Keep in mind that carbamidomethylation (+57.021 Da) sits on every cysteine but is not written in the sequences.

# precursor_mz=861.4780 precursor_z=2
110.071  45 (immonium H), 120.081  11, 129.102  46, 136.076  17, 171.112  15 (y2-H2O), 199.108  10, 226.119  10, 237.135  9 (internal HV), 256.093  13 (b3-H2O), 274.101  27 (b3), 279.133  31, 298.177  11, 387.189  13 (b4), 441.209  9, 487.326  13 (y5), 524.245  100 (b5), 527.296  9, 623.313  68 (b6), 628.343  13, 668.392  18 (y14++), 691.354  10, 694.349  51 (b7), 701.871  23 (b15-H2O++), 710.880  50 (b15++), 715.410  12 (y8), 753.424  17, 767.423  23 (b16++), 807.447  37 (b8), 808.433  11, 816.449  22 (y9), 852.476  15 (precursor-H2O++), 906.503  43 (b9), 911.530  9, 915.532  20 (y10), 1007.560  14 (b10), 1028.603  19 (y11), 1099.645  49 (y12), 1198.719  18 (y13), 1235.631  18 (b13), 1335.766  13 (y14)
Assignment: [+42.0106]-SSGIHVALVTGGNKGIGL
Confidence: 99%
Elemental formula: C75H128N22O24
Share of listed intensity explained: 78%
Bond coverage: 11 of 17
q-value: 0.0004
Protein match: Carbonyl reductase [NADPH] 1 (CBR1, P16152)
Location: 2-19
Precursor neutral mass: 1720.941 Da

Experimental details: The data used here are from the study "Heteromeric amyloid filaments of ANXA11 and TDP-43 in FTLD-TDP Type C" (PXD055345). The biological material was derived from Homo sapiens. Experimental condition: material: prefrontal cortex, sarkosyl-insoluble filament extract; clinical group: FTLD-TDP type C; extract: sarkosyl-insoluble, chymotrypsin digest; fraction: 5. Digestion protease: chymotrypsin. The instrument was Q Exactive Plus, and the fragmentation method was HCD.